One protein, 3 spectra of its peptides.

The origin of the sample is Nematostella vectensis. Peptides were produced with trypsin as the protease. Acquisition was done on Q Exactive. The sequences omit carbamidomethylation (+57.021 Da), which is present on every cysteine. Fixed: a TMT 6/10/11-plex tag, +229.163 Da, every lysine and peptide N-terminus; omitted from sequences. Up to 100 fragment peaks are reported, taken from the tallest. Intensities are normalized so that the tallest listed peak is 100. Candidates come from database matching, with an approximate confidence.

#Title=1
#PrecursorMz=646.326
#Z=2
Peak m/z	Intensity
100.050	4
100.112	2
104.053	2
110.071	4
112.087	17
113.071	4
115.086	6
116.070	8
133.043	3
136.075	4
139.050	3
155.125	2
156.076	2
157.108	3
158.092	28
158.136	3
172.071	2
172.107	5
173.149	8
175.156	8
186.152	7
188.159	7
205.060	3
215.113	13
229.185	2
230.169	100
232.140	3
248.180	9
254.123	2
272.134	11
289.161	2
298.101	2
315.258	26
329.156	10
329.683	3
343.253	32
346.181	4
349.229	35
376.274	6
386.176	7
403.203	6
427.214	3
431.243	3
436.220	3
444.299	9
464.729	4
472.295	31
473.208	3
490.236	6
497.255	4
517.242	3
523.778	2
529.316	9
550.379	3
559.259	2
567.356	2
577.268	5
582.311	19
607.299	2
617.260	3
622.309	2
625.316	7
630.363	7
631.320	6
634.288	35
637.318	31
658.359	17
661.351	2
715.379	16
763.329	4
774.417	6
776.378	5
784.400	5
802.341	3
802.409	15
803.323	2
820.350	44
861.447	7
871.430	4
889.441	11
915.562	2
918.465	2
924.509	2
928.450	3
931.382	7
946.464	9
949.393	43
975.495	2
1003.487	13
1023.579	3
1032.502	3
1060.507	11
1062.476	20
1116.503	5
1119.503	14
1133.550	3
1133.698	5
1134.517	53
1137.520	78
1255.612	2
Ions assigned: 232.14 = y2; 289.16 = y3; 346.18 = y4; 403.20 = y5; 490.24 = y6; 577.27 = y7; 634.29 = y8; 763.33 = y9; 820.35 = y10; 949.39 = y11; 343.25 = b1; 472.30 = b2; 529.32 = b3; 658.36 = b4; 715.38 = b5; 802.41 = b6; 889.44 = b7; 946.46 = b8; 1003.49 = b9; 1060.51 = b10; 157.11 = y1-H2O; 158.09 = y1-NH3; 215.11 = y2-NH3; 272.13 = y3-NH3; 329.16 = y4-NH3; 386.18 = y5-NH3; 473.21 = y6-NH3; 559.26 = y7-H2O; 617.26 = y8-NH3; 802.34 = y10-H2O; 803.32 = y10-NH3; 931.38 = y11-H2O; 784.40 = b6-H2O; 871.43 = b7-H2O; 928.45 = b8-H2O; 315.26 = a1; 444.30 = a2; 630.36 = a4; 774.42 = a6; 861.45 = a7; 918.47 = a8; 975.50 = a9; 637.32 = p-H2O++; 172.07 = int GGG; 112.09 = immonium R-NH3; 230.17 = cleaved tag
Proposed peptide: LEGEGSSGGGGR
ID confidence: 0.99

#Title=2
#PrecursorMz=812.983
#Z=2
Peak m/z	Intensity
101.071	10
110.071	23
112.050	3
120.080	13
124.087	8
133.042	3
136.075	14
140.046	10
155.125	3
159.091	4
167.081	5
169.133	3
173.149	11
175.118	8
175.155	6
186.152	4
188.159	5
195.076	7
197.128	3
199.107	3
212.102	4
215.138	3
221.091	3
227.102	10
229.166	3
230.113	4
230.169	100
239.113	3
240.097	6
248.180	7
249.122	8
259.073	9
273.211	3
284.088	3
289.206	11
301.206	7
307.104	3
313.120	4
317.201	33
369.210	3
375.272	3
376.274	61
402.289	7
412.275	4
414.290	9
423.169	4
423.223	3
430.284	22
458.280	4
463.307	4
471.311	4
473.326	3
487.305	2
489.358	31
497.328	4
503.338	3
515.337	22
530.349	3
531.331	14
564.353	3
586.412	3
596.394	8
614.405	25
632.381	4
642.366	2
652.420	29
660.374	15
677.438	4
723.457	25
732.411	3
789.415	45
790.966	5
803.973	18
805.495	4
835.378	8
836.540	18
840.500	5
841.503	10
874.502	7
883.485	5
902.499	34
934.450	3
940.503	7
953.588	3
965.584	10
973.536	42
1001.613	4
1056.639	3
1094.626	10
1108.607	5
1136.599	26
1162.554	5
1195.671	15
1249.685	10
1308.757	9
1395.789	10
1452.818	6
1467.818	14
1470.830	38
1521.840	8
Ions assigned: 376.27 = y1; 489.36 = y2; 652.42 = y3; 723.46 = y4; 836.54 = y5; 965.58 = y6; 1094.63 = y7; 1195.67 = y8; 1308.76 = y9; 317.20 = b1; 430.28 = b2; 531.33 = b3; 660.37 = b4; 789.42 = b5; 902.50 = b6; 973.54 = b7; 1136.60 = b8; 1249.69 = b9; 412.28 = b2-H2O; 642.37 = b4-H2O; 289.21 = a1; 402.29 = a2; 503.34 = a3; 632.38 = a4; 874.50 = a6; 1108.61 = a8; 803.97 = p-H2O++; 197.13 = int LT-H2O; 215.14 = int LT; 136.08 = immonium Y; 230.17 = cleaved tag
Proposed peptide: SLTEELAYLK
ID confidence: 0.99

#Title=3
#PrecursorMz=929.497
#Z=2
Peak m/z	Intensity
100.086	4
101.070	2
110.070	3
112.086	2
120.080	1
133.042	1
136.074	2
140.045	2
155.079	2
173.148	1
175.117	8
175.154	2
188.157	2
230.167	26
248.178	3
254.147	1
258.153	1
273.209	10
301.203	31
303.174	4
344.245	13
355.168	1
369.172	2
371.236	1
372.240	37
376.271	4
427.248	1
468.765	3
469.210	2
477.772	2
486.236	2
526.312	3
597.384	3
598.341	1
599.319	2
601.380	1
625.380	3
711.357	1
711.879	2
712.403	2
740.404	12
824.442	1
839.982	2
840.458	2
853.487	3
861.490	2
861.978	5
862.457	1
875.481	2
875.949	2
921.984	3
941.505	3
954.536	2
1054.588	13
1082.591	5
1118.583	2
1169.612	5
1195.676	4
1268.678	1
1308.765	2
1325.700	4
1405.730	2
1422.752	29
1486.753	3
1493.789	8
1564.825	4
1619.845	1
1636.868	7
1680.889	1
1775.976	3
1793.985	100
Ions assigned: 175.12 = y1; 1118.58 = y9; 1486.75 = y13; 301.20 = b1; 372.24 = b2; 526.31 = b4; 625.38 = b5; 740.40 = b6; 853.49 = b7; 954.54 = b8; 1082.59 = b9; 1195.68 = b10; 1308.77 = b11; 258.15 = y2-CH4SO; 486.24 = y4-CH4SO; 599.32 = y5-CH4SO; 712.40 = y6-CH4SO; 840.46 = y7-CH4SO; 941.51 = y8-CH4SO; 1054.59 = y9-CH4SO; 1169.61 = y10-CH4SO; 1268.68 = y11-CH4SO; 1325.70 = y12-CH4SO; 1422.75 = y13-CH4SO; 1493.79 = y14-CH4SO; 273.21 = a1; 344.25 = a2; 597.38 = a5; 254.15 = int PGV; 369.17 = int PGVD; 101.07 = immonium Q; 112.09 = immonium R-NH3; 230.17 = cleaved tag
Proposed peptide: AAPGVDLTQLLNNM(+15.99)R
ID confidence: 0.99

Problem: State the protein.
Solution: Keratin, type I cytoskeletal 10 (KRT10, P13645, Homo sapiens).

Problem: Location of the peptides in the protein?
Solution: SLTEELAYLK (275-284), AAPGVDLTQLLNNMR (308-322), LEGEGSSGGGGR (453-464).

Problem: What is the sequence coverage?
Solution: In residues: 37 of 584, or 6%.